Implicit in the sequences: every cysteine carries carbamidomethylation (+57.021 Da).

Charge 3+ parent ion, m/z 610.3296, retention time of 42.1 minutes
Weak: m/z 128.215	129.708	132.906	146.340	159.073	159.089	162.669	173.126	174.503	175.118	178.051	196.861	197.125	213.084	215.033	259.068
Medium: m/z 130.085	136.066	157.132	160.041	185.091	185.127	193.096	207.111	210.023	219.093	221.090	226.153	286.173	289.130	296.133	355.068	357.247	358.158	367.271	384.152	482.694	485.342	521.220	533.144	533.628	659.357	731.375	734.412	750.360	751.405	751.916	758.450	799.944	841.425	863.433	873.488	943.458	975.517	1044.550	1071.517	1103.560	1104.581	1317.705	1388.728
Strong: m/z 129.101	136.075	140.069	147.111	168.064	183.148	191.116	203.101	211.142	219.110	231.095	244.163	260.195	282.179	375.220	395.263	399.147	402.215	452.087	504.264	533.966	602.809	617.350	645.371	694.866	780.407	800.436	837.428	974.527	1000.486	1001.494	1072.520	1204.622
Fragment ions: 203.101 a2, 837.428 b8-H2O, 282.179 int. PLA, 231.095 b2, 244.163 y2, 694.866 y12++, 1204.622 y10, 129.101 y1-H2O, 974.527 y8, 602.809 y10++, 645.371 y5, 395.263 int. PLAL, 147.111 y1, 402.215 int. ICK, 799.944 y14++, 1071.517 b10, 1103.560 y9, 659.357 y11++, 1388.728 y12, 758.450 y6, 357.247 y3, 130.085 y1-NH3, 751.405 y13++, 485.342 y4, 286.173 int. ALT, 533.628 y14+++, 1317.705 y11, 226.153 y2-H2O, 873.488 y7, 213.084 b2-H2O
Best hit: TEPLALTETDICKLPK
Match confidence: almost certain
Close rivals: n/a
Modified residues: only the fixed ones
Elemental formula: C80H137N19O27S
Monoisotopic mass: 1827.9652 Da
Error: +1.0 ppm
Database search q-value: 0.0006
Taxon: Homo sapiens
Cleavage: one end was not made by the enzyme

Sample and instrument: Derived from Homo sapiens. Recorded for this sample: material: urine; time: within 72 hours of birth; extract: MStern Blotting tryptic digest. The enzyme used for digestion was trypsin. The peptide ions were fragmented by HCD; the mass spectrometer was Q Exactive.